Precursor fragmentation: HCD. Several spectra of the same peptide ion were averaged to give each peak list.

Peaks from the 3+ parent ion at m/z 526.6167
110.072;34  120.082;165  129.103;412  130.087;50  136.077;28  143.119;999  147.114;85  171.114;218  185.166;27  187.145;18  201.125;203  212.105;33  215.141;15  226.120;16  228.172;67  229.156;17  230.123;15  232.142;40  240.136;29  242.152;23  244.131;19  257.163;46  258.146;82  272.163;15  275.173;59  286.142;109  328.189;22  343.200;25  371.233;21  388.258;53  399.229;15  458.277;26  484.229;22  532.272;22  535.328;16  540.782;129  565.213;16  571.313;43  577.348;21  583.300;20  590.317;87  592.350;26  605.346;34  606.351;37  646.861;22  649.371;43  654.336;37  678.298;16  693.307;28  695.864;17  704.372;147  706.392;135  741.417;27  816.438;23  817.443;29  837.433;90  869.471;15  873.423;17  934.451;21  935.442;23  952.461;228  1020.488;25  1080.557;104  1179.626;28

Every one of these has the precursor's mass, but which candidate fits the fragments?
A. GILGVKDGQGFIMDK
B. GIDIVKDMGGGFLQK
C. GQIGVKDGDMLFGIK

The answer is B.

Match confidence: 99%
Peak annotations:
- 120.082: imm F
- 129.103: y1-H2O
- 130.087: y1-NH3
- 143.119: a2
- 147.114: y1
- 171.114: b2
- 228.172: VK internal
- 242.152: LQ internal
- 244.131: KD internal
- 257.163: y2-H2O
- 258.146: a3
- 275.173: y2
- 286.142: b3
- 328.189: DIV internal
- 343.200: VKD internal
- 371.233: y3-NH3
- 388.258: y3
- 399.229: b4
- 532.272: y10-NH3++
- 535.328: y4
- 540.782: y10++
- 590.317: y11++
- 592.350: y5
- 646.861: y12++
- 649.371: y6
- 695.864: y13-NH3++
- 704.372: y13++
- 706.392: y7
- 741.417: b7
- 837.433: y8
- 934.451: y9-H2O
- 935.442: y9-NH3
- 952.461: y9
- 1080.557: y10
- 1179.626: y11